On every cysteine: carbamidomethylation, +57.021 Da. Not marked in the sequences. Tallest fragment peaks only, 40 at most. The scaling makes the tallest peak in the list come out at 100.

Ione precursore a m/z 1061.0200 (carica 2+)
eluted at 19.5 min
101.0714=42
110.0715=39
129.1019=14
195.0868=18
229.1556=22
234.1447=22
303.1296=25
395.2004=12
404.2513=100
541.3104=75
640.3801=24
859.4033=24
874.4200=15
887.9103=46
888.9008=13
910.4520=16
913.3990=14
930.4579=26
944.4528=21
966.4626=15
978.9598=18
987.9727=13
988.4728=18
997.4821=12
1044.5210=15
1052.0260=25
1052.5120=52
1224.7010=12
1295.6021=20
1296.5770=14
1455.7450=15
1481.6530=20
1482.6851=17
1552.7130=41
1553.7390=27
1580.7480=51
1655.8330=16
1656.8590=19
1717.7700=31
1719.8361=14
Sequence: SSQYSNTEERLWVHGLSK (very high)
Modifications: none
Calculated mass: 2120.0287 Da
Error: -1.5 ppm
Share of listed intensity explained: 70%
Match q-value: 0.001
Protein: Semenogelin-1 (SEMG1, P04279)
Observed mass: 2120.025 Da
Annotation:
404.2513  y4
541.3104  y5
1052.5120  prec-NH3++
1580.7480  b13
887.9103  b15++
101.0714  imm(Q)
110.0715  imm(H)
1717.7700  b14
1052.0260  prec-H2O++
303.1296  b3
859.4033  b14++
640.3801  y6
234.1447  y2
944.4528  b16++
1295.6021  b11
1481.6530  b12
195.0868  internal-HG
988.4728  b17++ 13C
978.9598  b17-H2O++
1655.8330  y14
129.1019  y1-H2O
987.9727  b17++
1224.7010  y10

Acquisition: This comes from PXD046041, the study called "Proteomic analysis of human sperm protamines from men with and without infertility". The sample comes from Homo sapiens. Conditions of this sample: material: sperm; extract: acid-extracted protamines, gel bands of protamine 1 and 2. Protein cleavage by trypsin. Tandem mass spectra were obtained on Orbitrap Fusion Lumos.